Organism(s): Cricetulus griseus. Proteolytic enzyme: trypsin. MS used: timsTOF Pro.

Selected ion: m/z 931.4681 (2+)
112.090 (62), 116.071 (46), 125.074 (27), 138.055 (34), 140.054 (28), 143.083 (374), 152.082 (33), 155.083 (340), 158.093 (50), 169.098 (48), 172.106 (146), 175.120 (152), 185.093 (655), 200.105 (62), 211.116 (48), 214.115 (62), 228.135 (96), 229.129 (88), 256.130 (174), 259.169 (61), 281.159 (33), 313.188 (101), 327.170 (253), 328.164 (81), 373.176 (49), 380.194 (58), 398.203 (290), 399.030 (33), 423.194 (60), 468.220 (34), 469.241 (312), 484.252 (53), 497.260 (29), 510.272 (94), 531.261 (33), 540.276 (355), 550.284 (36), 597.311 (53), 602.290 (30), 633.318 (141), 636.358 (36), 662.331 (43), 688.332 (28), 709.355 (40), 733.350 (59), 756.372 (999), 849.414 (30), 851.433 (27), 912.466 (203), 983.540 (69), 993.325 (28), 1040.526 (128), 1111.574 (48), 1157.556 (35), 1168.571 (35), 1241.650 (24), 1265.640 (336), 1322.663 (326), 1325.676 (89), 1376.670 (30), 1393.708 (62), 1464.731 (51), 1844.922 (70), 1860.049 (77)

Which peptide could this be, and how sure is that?
[Acetyl]-AAAAAAAGPGAGAGVPGAGGGGGAR (confidence 0.99)

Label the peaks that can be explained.
ion	m/z
y(1)	175.12
y(7)	531.26
y(8)	602.29
y(10)	756.37
y(12)	912.47
y(14)	1040.53
y(15)	1111.57
y(16)	1168.57
y(17)	1265.64
y(17)++	633.32
y(18)	1322.66
y(19)	1393.71
y(20)	1464.73
b(2)	185.09
b(3)	256.13
b(4)	327.17
b(5)	398.20
b(6)	469.24
b(7)	540.28
b(8)	597.31
y(1)-NH3	158.09
y(2)-NH3	229.13
y(19)-NH3	1376.67
b(5)-H2O	380.19
b(10)-H2O	733.35
a(3)	228.14
int(AA)	143.08
int(GP)	155.08
int(AAG)	200.11